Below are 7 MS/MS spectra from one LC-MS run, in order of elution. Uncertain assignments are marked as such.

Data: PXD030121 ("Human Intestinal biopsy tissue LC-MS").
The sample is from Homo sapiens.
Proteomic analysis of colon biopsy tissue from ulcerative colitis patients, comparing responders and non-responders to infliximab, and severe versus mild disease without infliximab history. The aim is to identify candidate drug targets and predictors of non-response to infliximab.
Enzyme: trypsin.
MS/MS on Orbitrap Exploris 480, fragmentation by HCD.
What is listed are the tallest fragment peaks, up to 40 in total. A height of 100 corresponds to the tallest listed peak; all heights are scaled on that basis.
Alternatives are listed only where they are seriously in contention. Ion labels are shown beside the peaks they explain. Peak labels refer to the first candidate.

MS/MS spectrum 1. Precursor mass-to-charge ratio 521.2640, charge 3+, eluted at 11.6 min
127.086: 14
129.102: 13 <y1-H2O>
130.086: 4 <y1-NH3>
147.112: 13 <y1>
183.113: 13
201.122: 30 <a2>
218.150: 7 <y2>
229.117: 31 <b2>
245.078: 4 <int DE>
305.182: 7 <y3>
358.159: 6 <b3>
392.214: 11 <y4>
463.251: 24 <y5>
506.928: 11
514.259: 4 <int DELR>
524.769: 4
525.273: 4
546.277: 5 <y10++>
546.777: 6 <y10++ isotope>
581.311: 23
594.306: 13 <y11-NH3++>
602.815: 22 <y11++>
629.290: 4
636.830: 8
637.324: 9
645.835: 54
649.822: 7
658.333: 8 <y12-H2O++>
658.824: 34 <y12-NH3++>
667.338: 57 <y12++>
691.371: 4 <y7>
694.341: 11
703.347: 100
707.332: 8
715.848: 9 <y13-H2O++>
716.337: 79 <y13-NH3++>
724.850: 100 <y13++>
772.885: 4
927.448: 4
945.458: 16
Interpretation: LDELRDEGK[Carbamyl]ASSAK
Certainty: probable
Elemental formula: C63H108N20O26
Matched intensity: 62%
Cleavages seen: 10 of 13
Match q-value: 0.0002

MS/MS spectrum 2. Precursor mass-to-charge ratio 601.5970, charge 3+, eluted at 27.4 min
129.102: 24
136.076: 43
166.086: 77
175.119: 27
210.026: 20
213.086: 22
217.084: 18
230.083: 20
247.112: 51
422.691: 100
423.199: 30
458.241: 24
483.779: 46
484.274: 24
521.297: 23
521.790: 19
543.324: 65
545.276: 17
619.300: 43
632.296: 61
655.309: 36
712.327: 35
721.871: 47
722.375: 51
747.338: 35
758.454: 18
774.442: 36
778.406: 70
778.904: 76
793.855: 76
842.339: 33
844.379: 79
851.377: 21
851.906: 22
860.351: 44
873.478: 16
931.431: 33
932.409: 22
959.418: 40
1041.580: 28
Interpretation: no confident match

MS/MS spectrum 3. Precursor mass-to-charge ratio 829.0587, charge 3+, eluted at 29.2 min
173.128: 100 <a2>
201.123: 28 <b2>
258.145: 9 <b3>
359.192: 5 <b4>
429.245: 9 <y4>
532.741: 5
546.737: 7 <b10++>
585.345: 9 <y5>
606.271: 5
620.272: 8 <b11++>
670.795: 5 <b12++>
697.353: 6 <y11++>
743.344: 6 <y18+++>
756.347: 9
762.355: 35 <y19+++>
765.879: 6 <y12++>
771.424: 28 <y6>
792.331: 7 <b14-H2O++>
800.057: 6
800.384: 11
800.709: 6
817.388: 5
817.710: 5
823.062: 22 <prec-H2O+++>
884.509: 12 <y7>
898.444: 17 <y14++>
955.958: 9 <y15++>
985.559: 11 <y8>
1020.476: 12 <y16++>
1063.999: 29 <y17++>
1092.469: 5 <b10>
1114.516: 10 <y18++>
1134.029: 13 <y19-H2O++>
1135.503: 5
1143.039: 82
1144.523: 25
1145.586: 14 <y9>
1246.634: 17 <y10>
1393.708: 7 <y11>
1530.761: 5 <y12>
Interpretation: SLGTSEDHQHFTC[Carbamidomethyl]TIWRPQGK
Certainty: confident
Elemental formula: C107H161N33O34S
Matched intensity: 73%
Cleavages seen: 15 of 20
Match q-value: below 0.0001

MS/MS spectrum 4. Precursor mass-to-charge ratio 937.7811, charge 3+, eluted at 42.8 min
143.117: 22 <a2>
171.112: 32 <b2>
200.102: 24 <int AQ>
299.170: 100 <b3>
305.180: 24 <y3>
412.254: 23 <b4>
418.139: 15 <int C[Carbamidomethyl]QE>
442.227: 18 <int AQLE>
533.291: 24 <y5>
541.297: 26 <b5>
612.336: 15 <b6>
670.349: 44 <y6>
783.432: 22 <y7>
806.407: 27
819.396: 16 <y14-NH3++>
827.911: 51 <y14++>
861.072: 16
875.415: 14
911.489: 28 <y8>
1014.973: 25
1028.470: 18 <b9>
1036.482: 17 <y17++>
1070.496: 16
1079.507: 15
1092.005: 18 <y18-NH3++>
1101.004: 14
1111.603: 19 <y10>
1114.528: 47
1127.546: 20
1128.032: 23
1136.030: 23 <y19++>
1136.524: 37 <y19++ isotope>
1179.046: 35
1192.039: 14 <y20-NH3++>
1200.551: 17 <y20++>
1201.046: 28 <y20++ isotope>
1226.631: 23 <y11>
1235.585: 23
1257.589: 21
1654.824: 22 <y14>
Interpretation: VAQLEAQC[Carbamidomethyl]QEPC[Carbamidomethyl]K[Carbamyl]DTVQIHDITGK
Certainty: probable
Elemental formula: C116H191N35O42S2
Matched intensity: 71%
Cleavages seen: 15 of 23
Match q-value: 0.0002

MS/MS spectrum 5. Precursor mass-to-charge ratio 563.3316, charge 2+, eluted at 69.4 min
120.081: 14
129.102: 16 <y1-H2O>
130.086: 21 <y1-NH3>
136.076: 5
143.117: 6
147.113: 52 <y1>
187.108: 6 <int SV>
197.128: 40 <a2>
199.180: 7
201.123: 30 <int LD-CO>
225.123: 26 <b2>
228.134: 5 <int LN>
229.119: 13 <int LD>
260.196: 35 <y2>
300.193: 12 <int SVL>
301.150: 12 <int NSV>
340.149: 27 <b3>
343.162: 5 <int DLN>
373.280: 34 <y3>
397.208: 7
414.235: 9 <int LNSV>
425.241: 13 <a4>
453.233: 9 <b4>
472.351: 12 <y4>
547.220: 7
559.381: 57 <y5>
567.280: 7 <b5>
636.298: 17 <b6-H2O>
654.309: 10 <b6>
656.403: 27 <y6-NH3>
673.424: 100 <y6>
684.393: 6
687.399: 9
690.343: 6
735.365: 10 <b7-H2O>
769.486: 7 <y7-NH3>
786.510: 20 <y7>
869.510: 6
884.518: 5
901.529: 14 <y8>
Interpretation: [Glu->pyro-Glu]-ELDLNSVLLK
Certainty: likely

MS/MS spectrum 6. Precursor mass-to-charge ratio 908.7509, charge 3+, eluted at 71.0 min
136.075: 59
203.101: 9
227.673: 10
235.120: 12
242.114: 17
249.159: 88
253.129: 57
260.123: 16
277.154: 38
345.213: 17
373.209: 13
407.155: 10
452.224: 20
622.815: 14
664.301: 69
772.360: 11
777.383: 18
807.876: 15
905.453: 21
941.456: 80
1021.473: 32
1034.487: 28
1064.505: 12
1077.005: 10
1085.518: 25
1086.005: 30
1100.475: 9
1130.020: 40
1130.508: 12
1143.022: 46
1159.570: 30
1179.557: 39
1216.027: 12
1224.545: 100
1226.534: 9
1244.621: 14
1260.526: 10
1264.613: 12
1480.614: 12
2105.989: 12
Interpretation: no peptide assigned

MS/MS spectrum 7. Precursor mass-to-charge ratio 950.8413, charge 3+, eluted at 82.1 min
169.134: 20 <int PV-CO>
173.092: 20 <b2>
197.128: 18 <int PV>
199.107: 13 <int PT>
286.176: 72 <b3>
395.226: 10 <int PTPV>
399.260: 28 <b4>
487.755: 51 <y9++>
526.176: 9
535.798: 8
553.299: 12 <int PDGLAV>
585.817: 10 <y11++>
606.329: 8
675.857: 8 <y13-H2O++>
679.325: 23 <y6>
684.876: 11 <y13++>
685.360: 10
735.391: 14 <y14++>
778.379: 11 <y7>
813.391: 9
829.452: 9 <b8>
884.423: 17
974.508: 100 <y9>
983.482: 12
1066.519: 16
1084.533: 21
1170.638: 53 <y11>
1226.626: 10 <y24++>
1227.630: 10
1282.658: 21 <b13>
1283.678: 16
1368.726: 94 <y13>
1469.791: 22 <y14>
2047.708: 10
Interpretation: TALLPTMTPDGLAVTPTPVPVVGSQMTR
Certainty: probable
Elemental formula: C125H212N32O39S2
Matched intensity: 81%
Cleavages seen: 11 of 27
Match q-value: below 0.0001